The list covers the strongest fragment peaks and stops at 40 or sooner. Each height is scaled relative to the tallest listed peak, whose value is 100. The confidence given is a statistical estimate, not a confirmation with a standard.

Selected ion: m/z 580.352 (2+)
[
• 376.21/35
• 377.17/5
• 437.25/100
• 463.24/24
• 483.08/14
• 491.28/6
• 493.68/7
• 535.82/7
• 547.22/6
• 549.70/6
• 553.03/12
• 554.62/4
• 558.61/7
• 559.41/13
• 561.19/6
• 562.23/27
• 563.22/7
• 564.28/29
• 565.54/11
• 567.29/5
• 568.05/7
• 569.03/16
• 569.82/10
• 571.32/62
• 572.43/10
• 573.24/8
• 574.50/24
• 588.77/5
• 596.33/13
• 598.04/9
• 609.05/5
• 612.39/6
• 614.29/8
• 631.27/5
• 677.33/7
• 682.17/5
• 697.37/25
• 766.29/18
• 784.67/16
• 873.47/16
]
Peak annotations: {"376.21": "y1 +K[+229.1629]", "463.24": "y2 +S", "564.28": "y3 +T", "677.33": "y4 +L", "873.47": "y6 +PV", "437.25": "y6^2", "483.08": "b4", "596.33": "b5 +L", "697.37": "b6 +T", "547.22": "y3-NH3", "766.29": "b7-H2O", "571.32": "precursor-H2O^2", "377.17": "y1+i"}
Shortlist:
- [+42.0106]-MIPVLTSK[+229.1629]	confident
Mods: acetylation on the N-terminus and a TMT 6/10/11-plex tag on K8; Calculated mass: 1158.6885 Da; Bond coverage: 5 of 7; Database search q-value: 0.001; Observed mass: 1158.689 Da; Order not fixed by the main ion series: M1-I2, P3-V4

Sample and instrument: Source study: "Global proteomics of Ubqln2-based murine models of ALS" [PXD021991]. The study's record names Homo sapiens and Mus musculus. Recorded for this sample: material: hippocampus; tmt channels: Ubqln2 knockout and wild type littermates mixed; method: TMT10-plex SPS-MS3, Orbitrap Fusion; fraction: 1. The protease used was trypsin. Fragmentation type: CID. Low-resolution MS/MS; allow 0.5 m/z on fragment masses.